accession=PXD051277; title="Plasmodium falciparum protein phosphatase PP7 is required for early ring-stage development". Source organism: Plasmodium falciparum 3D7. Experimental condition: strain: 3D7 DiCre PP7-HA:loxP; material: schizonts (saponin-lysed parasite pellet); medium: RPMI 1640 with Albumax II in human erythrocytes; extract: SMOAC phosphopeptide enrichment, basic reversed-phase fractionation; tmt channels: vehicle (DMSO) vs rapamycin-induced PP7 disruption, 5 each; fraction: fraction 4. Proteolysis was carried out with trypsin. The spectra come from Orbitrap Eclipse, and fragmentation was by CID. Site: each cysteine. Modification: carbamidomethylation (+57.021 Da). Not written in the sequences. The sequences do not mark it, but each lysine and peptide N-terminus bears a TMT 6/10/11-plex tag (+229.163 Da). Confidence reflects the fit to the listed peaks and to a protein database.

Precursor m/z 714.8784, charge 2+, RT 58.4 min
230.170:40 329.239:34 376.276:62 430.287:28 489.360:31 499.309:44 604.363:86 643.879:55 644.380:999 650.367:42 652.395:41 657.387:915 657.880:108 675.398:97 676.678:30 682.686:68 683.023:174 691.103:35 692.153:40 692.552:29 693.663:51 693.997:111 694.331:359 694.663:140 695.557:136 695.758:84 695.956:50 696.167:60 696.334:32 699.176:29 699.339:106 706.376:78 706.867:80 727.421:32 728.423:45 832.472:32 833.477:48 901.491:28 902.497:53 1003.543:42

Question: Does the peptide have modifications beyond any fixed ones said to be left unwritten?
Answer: Yes. On the peptide: phosphorylation on T5.

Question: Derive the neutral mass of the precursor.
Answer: Take the m/z, subtract 1.00728, multiply what remains by 2, and you get 1427.742 Da.

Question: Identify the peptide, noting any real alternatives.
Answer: VSEVT[+79.9663]NNK - high, 90%

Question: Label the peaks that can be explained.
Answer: y1 376.276, y3 604.363, b1 329.239, b4 644.380, b5-H3PO4 727.421, parent-NH3^2 706.376, whole tag 230.170

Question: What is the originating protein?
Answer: EMP1 protein (A0A5P1A1F3), residues 380 to 387; the same sequence is also encoded elsewhere (other genes: 2).

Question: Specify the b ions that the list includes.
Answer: b1 and b4.